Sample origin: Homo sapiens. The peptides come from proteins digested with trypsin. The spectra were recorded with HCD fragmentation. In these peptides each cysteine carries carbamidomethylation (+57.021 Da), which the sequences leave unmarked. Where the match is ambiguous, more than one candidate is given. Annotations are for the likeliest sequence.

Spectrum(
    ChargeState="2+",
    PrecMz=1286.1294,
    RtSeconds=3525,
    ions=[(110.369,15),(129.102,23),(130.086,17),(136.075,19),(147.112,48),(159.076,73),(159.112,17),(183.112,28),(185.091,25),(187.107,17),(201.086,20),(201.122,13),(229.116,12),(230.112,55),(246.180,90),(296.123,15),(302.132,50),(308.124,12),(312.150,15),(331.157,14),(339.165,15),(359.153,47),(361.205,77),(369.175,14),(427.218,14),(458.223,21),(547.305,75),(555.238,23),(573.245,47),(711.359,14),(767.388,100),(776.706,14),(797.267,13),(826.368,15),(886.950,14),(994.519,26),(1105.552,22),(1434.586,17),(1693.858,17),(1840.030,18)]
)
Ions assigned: 767.39 is y7 | 246.18 is y2 | 361.21 is y3 | 547.31 is y5 | 159.08 is b2 | 230.11 is b3 | 302.13 is internal SVD | 147.11 is y1 | 359.15 is b4 | 573.25 is b6 | 994.52 is y9 | 129.10 is y1-H2O | 555.24 is b6-H2O | 1105.55 is y10-NH3 | 458.22 is b5 | 201.09 is internal AE | 136.08 is immonium Y | 159.11 is internal SV-CO | 187.11 is internal SV | 130.09 is y1-NH3 | 331.16 is a4 | 201.12 is internal EV-CO | 229.12 is internal EV | 308.12 is internal GYS
Sequences that fit:
- TGAEVDITGMTM(ox)LLQNLGYSVDVK: 0.60
- TGAEVDITGM(ox)TMLLQNLGYSVDVK: 0.30
Too few site-determining ions to place the modification firmly.
Protein match: Caspase-1 (CASP1, P29466) | Position in protein: 180-203